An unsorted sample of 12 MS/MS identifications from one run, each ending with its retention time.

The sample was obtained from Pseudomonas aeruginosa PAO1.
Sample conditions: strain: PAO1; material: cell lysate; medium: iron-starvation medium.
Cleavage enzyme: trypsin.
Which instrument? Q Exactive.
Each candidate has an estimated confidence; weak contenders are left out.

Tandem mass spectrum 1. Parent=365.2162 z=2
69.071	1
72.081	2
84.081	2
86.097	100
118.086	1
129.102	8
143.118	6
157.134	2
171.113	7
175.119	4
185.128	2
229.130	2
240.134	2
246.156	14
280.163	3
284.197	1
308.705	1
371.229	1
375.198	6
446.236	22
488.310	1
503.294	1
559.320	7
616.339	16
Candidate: LGIAEAR (0.98)
Fragment matches: 86.097 = immonium L/I, 446.236 = y4+, 616.339 = y6+, 246.156 = y2+, 171.113 = b2+, 559.320 = y5+, 375.198 = y3+, 143.118 = a2+, 175.119 = y1+, 280.163 = y5++, 185.128 = int. IA, 157.134 = int. IA-CO, 229.130 = y2-NH3+, 284.197 = b3+
tR = 45.8 min

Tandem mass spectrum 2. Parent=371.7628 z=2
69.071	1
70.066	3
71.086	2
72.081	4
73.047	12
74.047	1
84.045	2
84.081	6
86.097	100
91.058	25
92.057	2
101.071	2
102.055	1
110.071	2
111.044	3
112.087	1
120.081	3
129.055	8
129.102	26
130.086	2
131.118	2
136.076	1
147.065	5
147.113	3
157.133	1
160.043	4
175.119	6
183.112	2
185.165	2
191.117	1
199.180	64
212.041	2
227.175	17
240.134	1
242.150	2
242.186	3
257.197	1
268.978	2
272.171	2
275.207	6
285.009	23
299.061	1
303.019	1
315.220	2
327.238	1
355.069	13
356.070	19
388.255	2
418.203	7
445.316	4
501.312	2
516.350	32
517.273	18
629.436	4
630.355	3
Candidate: LIAGLKK (0.99)
Fragment matches: 86.097 = immonium L/I, 199.180 = a2+, 516.350 = y5+, 129.102 = y1-H2O+, 227.175 = b2+, 275.207 = y2+, 84.081 = immonium K-NH3, 445.316 = y4+, 629.436 = y6+, 147.113 = y1+, 242.186 = int. LK, 315.220 = y6++, 130.086 = y1-NH3+, 242.150 = int. IAG, 257.197 = y2-H2O+
tR = 40.9 min

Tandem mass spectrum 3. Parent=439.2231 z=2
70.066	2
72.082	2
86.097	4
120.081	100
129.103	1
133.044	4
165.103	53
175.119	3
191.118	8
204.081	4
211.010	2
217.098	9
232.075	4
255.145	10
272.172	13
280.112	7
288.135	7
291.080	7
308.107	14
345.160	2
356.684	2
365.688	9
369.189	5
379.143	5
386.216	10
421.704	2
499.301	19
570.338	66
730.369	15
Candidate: FC[Carbamidomethyl]ALNPR (0.99)
Fragment matches: 120.081 = immonium F, 570.338 = y5+, 499.301 = y4+, 730.369 = y6+, 308.107 = b2+, 272.172 = y2+, 255.145 = y2-NH3+, 386.216 = y3+, 365.688 = y6++, 280.112 = a2+, 379.143 = b3+, 369.189 = y3-NH3+, 86.097 = immonium L/I, 204.081 = int. C[Carbamidomethyl]A-CO, 232.075 = int. C[Carbamidomethyl]A, 133.044 = immonium C(cam), 175.119 = y1+, 70.066 = immonium P, 345.160 = int. C[Carbamidomethyl]AL
tR = 56.0 min

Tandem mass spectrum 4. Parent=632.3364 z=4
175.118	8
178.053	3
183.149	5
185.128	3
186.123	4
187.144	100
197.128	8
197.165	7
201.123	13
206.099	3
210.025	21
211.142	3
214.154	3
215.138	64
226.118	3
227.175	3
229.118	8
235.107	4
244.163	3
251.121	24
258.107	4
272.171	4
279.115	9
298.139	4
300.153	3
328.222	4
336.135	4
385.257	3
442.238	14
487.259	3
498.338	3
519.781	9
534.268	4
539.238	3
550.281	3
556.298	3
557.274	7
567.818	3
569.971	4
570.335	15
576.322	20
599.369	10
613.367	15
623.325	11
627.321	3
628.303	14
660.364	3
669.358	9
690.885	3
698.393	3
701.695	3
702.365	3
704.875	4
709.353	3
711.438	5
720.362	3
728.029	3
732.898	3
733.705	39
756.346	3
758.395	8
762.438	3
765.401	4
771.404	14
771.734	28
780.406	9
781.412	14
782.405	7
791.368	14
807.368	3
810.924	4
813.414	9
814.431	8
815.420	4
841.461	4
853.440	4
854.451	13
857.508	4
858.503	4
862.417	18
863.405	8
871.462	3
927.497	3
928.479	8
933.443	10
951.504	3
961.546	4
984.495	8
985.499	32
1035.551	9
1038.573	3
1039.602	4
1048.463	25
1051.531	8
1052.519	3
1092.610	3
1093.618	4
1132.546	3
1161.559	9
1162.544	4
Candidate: TLLPAEQKDLAGKIDAAYADSHAK (0.99)
Fragment matches: 187.144 = a2+, 215.138 = b2+, 733.705 = y21+++, 771.734 = y22+++ isotope, 1048.463 = y10+, 862.417 = y8+, 771.404 = y22+++, 791.368 = y7+, 628.303 = y6+, 442.238 = y4+, 201.123 = y2-NH3+, 933.443 = y9+, 1161.559 = y11+, 1051.531 = y20++, 197.128 = b2-H2O+, 229.118 = int. DL, 557.274 = y5+, 183.149 = int. LP-CO, 328.222 = b3+, 186.123 = int. GK, 298.139 = int. PAE, 258.107 = int. EQ, 1093.618 = b10-NH3+ isotope, 235.107 = int. AY, 1092.610 = b10-NH3+, 709.353 = y14++, 211.142 = int. LP, 300.153 = int. DLA, 951.504 = y18++, 227.175 = int. LL, 185.128 = int. LA
tR = 119.5 min

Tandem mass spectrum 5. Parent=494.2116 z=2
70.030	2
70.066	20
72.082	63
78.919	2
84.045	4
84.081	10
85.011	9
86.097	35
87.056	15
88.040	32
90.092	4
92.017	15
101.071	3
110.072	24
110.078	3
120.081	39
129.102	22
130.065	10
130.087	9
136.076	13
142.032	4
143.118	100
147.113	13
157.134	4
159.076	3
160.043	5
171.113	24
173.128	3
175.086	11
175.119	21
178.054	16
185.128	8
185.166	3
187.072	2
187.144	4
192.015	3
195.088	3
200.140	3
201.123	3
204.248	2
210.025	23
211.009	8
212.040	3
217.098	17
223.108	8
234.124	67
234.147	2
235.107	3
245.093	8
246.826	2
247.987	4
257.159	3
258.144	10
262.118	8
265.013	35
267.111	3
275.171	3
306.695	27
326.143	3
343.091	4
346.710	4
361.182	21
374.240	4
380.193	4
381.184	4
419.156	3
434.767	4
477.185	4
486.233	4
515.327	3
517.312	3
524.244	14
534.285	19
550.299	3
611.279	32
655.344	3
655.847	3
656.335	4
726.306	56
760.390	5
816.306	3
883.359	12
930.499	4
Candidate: NFDSYGER (0.99)
Fragment matches: 234.124 = a2+, 726.306 = y6+, 120.081 = immonium F, 88.040 = immonium D, 611.279 = y5+, 175.119 = y1+, 361.182 = y3+, 87.056 = a1+, 524.244 = y4+, 136.076 = immonium Y, 245.093 = b2-NH3+, 262.118 = b2+, 84.045 = immonium E-H2O
Probably co-isolated: AVLEHGLSGGGQVQK, 3+, precursor 493.94. Ions: 147.113 = y1+, 171.113 = b2+, 275.171 = y2+, 374.240 = y3+, 550.299 = b5+, 760.390 = y8+, 930.499 = y10+
tR = 51.5 min

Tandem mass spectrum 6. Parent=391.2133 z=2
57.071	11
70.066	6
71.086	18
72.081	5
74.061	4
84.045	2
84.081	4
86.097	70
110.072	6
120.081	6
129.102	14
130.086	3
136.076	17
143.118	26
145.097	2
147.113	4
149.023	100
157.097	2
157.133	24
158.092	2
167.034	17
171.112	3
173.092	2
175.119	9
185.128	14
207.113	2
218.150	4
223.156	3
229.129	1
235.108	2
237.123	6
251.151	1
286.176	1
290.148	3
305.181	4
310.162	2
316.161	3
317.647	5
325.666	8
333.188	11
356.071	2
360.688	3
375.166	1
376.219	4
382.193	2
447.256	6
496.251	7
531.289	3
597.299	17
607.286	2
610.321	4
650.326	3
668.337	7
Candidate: LATYSAR (0.99)
Fragment matches: 86.097 = immonium L/I, 157.133 = a2+, 597.299 = y5+, 136.076 = immonium Y, 185.128 = b2+, 333.188 = y3+, 175.119 = y1+, 325.666 = y6-H2O++, 496.251 = y4+, 668.337 = y6+, 74.061 = immonium T, 290.148 = y5-H2O++, 650.326 = y6-H2O+, 316.161 = y3-NH3+, 173.092 = int. AT, 158.092 = y1-NH3+, 145.097 = int. AT-CO, 286.176 = b3+, 229.129 = y2-NH3+
tR = 34.1 min

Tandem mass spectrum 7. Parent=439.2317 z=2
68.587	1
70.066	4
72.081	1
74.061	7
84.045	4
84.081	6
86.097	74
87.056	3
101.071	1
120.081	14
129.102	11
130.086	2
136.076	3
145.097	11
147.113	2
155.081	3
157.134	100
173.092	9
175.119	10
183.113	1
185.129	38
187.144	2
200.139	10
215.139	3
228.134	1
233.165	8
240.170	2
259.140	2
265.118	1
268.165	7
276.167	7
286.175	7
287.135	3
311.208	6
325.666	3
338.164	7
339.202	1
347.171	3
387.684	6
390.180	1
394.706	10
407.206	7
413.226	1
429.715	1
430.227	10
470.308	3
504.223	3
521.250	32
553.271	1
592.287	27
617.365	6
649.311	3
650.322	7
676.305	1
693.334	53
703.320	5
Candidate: ALTANMTR (0.99)
Fragment matches: 157.134 = a2+, 86.097 = immonium L/I, 693.334 = y6+, 185.129 = b2+, 521.250 = y4+, 592.287 = y5+, 145.097 = int. TA-CO, 175.119 = y1+, 394.706 = y7-H2O++, 430.227 = precursor-H2O++, 173.092 = int. TA, 276.167 = y2+, 407.206 = y3+, 286.175 = b3+, 74.061 = immonium T, 268.165 = b3-H2O+, 338.164 = y6-H2O++, 347.171 = y6++, 504.223 = y4-NH3+, 215.139 = int. LT, 155.081 = int. TA-H2O, 87.056 = immonium N, 287.135 = int. TAN, 259.140 = y2-NH3+, 187.144 = int. LT-CO, 339.202 = b4-H2O+, 676.305 = y6-NH3+, 390.180 = y3-NH3+
tR = 42.8 min

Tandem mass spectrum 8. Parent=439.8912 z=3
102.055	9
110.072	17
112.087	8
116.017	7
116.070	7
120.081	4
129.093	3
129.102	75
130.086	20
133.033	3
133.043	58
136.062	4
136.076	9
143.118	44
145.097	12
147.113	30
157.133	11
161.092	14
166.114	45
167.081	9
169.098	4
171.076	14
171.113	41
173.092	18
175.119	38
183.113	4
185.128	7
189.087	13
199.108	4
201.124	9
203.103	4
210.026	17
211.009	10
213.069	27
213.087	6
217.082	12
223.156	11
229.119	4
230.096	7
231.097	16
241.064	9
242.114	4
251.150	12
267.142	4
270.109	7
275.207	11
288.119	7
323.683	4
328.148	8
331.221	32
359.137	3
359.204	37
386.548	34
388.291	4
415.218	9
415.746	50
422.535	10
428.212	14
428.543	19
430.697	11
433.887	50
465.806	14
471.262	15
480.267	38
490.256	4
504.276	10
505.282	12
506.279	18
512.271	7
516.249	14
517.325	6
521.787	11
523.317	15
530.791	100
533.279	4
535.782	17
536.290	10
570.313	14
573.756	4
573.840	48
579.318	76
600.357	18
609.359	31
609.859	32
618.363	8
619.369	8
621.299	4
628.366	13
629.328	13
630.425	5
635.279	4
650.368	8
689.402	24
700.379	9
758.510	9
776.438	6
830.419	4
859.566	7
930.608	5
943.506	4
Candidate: C[Carbamidomethyl]PTEIAISDRR (0.99)
Fragment matches: 530.791 = y9++, 579.318 = y10++, 133.043 = a1+, 433.887 = precursor-H2O+++, 415.746 = y7++, 166.114 = y2++, 480.267 = y8++, 175.119 = y1+, 359.204 = y6++, 386.548 = y10+++, 331.221 = y2+, 471.262 = y8-H2O++, 516.249 = y4-NH3+, 570.313 = y10-H2O++, 521.787 = y9-H2O++, 700.379 = y6-NH3+, 102.055 = immonium E, 415.218 = int. TEIA, 112.087 = immonium R-NH3, 328.148 = int. PTE, 512.271 = int. PTEIA, 230.096 = a2+, 323.683 = y5++, 267.142 = y4++, 533.279 = y4+, 359.137 = b3+
tR = 54.8 min

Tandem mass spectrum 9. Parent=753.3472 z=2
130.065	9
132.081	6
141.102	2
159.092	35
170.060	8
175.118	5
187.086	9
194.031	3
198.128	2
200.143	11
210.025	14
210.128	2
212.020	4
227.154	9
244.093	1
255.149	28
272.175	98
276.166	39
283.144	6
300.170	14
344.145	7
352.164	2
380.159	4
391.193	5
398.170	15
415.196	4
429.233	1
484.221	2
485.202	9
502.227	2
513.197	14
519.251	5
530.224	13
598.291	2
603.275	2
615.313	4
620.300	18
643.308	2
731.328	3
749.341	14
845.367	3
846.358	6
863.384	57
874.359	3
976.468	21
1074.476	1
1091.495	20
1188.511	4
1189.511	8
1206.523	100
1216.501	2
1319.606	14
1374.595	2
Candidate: WIDDINETQDTR (0.99)
Fragment matches: 1206.523 = y10+, 272.175 = a2+, 863.384 = y7+, 276.166 = y2+, 159.092 = immonium W, 976.468 = y8+, 1091.495 = y9+, 620.300 = y5+, 300.170 = b2+, 1319.606 = y11+, 749.341 = y6+, 530.224 = b4+, 344.145 = int. IDD, 846.358 = y7-NH3+, 391.193 = y3+, 519.251 = y4+, 175.118 = y1+, 415.196 = b3+, 1188.511 = y10-H2O+, 615.313 = a5+, 845.367 = y7-H2O+, 731.328 = y6-H2O+, 643.308 = b5+, 502.227 = y4-NH3+, 603.275 = y5-NH3+, 1074.476 = y9-NH3+, 244.093 = int. NE
tR = 79.2 min

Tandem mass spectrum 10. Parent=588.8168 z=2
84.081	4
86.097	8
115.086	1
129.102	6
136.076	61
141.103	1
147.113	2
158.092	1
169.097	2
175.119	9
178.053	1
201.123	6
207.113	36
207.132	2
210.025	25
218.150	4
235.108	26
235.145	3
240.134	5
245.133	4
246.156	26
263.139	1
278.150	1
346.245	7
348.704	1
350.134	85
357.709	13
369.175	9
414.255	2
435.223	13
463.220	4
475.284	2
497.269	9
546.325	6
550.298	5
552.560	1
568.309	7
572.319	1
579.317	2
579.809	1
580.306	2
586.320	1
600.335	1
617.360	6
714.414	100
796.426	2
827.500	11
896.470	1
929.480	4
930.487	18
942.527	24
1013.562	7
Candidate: YADLPAAEKAK (0.99)
Fragment matches: 714.414 = y7+, 350.134 = b3+, 136.076 = immonium Y, 207.113 = a2+, 235.108 = b2+, 942.527 = y9+, 357.709 = y7++, 435.223 = a4+, 827.500 = y8+, 497.269 = int. PAAEK, 369.175 = int. PAAE, 86.097 = immonium L/I, 346.245 = y3+, 1013.562 = y10+, 568.309 = int. PAAEKA, 129.102 = y1-H2O+, 546.325 = y5+, 617.360 = y6+, 201.123 = y2-NH3+, 240.134 = int. PAA, 463.220 = b4+, 218.150 = y2+, 84.081 = immonium K-NH3, 580.306 = precursor-NH3++, 169.097 = int. PA, 147.113 = y1+, 414.255 = y8++, 475.284 = y4+, 348.704 = y7-H2O++, 579.809 = precursor-H2O++, 141.103 = int. PA-CO, 600.335 = y6-NH3+
tR = 47.1 min

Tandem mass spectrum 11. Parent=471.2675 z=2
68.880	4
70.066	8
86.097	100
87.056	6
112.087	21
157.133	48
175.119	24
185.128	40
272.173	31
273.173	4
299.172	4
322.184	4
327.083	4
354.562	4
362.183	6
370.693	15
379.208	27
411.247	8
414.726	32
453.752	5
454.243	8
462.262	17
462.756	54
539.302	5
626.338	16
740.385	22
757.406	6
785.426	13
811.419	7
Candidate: LANSQRPR (0.98)
Fragment matches: 86.097 = immonium L/I, 462.756 = precursor-NH3++, 157.133 = a2+, 185.128 = b2+, 414.726 = y7++, 272.173 = y2+, 379.208 = y6++, 175.119 = y1+, 740.385 = y6-NH3+, 112.087 = immonium R-NH3, 462.262 = precursor-H2O++, 626.338 = y5-NH3+, 370.693 = y6-NH3++, 411.247 = y3-NH3+, 70.066 = immonium P, 811.419 = y7-NH3+, 87.056 = immonium N, 757.406 = y6+, 539.302 = y4-NH3+, 299.172 = b3+, 322.184 = y5++
tR = 11.1 min

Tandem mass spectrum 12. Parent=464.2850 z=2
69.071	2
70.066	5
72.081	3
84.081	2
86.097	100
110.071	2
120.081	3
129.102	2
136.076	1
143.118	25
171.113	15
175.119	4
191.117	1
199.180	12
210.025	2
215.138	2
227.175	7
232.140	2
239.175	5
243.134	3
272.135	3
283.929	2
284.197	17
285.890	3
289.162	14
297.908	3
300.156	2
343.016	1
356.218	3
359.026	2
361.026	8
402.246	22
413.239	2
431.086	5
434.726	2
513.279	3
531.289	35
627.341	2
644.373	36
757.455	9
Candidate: GLILELGGR (0.99)
Fragment matches: 86.097 = immonium L/I, 644.373 = y6+, 531.289 = y5+, 143.118 = a2+, 402.246 = y4+, 284.197 = b3+, 171.113 = b2+, 289.162 = y3+, 199.180 = int. LI-CO, 757.455 = y7+, 227.175 = int. LI, 175.119 = y1+, 243.134 = int. LE, 513.279 = y5-H2O+, 272.135 = y3-NH3+, 356.218 = int. ILE, 215.138 = int. LE-CO, 413.239 = int. LELG, 300.156 = int. ELG, 232.140 = y2+, 627.341 = y6-NH3+
tR = 96.4 min